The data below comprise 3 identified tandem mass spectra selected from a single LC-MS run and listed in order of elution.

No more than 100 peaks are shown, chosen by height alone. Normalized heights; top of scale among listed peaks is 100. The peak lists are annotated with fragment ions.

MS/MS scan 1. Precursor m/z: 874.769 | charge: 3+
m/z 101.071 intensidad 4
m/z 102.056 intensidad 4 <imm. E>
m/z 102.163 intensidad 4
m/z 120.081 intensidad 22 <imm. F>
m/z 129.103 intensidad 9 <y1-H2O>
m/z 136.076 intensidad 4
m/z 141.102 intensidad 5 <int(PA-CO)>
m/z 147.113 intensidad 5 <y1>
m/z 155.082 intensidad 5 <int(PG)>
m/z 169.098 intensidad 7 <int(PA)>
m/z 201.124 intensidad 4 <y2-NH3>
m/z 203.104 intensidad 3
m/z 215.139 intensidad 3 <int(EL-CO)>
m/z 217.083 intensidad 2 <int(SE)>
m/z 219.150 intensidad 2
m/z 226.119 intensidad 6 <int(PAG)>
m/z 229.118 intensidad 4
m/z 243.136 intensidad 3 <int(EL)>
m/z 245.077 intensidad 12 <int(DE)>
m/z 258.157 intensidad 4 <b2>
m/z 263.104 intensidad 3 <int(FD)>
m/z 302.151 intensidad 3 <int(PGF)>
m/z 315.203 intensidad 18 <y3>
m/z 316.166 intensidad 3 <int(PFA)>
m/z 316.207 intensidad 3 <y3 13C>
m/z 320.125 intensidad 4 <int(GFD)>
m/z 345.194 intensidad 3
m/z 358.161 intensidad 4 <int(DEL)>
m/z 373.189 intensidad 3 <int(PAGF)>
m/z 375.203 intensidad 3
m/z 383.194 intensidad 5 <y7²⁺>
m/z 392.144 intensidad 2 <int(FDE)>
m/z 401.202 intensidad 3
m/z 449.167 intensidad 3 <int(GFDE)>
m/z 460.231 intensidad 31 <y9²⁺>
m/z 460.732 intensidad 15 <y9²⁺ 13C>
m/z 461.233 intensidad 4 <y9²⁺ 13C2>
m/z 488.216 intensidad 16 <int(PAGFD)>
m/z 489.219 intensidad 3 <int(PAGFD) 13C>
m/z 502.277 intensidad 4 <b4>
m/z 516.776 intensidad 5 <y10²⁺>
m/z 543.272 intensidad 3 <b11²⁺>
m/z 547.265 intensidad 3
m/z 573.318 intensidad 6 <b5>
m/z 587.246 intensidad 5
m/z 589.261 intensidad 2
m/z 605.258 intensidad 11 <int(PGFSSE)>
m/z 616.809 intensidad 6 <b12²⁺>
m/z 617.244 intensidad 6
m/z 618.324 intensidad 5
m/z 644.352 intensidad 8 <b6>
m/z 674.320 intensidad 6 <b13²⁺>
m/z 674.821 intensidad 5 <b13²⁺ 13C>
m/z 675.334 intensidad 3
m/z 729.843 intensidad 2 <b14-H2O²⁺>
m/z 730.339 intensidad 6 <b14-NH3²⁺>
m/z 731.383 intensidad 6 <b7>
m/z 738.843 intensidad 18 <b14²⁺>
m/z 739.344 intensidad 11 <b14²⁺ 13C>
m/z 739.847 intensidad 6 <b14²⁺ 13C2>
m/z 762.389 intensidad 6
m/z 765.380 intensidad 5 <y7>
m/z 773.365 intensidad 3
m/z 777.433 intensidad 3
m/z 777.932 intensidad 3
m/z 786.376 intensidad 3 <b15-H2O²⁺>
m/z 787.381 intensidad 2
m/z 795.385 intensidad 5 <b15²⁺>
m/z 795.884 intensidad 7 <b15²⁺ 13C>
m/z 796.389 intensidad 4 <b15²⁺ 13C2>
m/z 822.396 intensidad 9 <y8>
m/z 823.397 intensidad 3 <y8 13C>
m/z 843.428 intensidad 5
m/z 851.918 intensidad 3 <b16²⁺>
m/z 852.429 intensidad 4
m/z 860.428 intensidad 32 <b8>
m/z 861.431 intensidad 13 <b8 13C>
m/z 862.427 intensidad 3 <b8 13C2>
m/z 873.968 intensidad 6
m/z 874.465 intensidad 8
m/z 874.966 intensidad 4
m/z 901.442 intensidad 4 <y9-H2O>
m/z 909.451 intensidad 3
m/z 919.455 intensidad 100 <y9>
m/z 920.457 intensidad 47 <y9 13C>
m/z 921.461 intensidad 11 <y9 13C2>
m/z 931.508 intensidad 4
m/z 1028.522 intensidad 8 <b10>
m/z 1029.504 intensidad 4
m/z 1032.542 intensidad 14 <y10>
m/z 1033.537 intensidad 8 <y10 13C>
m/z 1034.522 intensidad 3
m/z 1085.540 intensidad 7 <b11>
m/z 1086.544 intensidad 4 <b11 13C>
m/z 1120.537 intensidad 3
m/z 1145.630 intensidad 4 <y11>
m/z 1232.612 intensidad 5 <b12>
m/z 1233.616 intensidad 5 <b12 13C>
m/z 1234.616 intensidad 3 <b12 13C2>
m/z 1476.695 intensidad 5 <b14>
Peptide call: RTPFAASEPAGFDELLPGFSSEPAK isolated at M+1
Confidence: 0.99
Monoisotopic mass: 2620.2809 Da | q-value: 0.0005 | Order not shown by the fragments: R1-T2, P3-F4, P9-A10, F19-E22, P23-A24

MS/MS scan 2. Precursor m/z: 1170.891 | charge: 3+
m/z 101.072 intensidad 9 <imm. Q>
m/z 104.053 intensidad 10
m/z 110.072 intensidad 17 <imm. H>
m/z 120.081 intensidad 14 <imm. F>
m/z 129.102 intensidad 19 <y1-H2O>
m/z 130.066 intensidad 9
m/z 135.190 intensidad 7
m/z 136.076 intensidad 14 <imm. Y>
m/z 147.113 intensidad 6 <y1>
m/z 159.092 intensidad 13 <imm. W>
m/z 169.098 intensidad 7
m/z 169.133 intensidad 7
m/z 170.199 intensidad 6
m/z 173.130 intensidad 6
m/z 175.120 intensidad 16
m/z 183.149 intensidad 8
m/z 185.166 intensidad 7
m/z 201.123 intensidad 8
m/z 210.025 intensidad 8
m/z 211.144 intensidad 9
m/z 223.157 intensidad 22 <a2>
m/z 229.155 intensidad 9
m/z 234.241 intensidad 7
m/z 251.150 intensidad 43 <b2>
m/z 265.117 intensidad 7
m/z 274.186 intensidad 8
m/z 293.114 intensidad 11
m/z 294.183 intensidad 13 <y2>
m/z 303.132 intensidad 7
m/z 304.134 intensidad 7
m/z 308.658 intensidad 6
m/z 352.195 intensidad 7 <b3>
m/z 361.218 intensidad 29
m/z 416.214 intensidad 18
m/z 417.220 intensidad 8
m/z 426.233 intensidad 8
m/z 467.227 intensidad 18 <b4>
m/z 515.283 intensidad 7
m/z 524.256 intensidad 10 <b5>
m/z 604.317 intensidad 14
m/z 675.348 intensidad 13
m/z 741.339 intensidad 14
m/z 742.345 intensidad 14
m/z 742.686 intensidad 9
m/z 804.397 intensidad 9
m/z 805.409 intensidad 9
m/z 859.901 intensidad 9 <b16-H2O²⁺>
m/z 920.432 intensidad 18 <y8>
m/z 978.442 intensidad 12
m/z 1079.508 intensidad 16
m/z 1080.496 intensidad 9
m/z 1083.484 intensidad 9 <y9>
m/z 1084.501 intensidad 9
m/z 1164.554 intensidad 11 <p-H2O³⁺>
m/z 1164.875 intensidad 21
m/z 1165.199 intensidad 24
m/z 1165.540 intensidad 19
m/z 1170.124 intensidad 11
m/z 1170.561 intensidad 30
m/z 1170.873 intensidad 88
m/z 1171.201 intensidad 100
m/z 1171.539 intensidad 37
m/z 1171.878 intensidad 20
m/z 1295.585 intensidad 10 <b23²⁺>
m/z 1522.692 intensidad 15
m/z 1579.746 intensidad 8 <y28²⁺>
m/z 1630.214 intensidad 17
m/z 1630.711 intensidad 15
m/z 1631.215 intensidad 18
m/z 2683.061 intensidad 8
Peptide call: HLTDGPALEASWEESLAAYEQKYPEEAAEFK isolated at M+1
Confidence: 0.90
Monoisotopic mass: 3508.6311 Da | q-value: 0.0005 | Order not shown by the fragments: H1-L2, P6-K22, P24-E29

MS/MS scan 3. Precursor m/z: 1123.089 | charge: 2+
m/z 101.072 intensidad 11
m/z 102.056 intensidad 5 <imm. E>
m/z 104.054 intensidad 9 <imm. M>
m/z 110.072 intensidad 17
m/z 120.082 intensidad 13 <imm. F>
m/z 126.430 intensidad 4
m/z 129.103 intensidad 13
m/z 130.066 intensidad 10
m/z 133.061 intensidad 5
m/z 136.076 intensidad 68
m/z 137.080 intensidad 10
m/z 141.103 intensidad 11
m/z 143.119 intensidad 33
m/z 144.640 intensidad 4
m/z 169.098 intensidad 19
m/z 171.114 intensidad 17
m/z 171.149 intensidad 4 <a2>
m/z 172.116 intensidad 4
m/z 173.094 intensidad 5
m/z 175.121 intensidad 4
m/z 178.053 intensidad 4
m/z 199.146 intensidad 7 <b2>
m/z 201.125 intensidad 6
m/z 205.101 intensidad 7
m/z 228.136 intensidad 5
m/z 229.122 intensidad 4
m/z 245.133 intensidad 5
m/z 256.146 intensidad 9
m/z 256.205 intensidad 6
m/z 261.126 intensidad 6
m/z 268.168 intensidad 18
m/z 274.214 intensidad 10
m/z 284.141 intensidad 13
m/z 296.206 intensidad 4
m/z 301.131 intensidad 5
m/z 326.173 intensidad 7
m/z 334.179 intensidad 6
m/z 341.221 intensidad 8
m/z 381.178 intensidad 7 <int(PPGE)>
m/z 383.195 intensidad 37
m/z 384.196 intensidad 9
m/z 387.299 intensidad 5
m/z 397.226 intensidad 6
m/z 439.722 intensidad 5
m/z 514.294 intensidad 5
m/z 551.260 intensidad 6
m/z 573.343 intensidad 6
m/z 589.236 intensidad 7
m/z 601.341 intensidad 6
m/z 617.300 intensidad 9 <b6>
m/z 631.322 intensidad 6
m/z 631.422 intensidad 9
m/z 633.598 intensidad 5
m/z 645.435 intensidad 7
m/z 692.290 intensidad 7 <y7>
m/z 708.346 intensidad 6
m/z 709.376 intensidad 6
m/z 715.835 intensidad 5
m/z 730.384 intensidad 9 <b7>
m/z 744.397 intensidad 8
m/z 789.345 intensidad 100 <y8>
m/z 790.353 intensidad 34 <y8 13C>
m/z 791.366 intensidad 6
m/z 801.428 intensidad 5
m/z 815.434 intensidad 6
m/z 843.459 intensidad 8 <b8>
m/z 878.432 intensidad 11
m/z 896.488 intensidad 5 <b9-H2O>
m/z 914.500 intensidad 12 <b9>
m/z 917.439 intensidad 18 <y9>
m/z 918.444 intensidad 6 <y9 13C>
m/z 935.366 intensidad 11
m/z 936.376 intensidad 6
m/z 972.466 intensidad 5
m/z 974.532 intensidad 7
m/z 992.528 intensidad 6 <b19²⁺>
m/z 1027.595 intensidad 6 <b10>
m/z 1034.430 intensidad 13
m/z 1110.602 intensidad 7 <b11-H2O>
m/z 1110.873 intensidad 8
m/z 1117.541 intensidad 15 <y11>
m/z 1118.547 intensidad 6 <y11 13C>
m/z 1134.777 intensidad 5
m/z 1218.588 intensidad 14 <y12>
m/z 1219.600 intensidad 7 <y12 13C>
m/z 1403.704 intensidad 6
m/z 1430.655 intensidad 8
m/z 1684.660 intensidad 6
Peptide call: VVMATDLLALTSLKPPGEFGAD
Confidence: 0.99
Monoisotopic mass: 2244.1712 Da | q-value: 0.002 | Order not shown by the fragments: M3-D6, S12-L13, P16-F19, G20-D22

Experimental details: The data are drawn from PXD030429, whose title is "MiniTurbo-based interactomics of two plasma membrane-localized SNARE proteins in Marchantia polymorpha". The sample material stems from Marchantia polymorpha. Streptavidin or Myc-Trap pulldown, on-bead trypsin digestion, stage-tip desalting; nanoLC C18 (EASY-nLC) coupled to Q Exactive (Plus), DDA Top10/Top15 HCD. Digestion was done with trypsin. The instrument was Q Exactive, and the fragmentation method was HCD.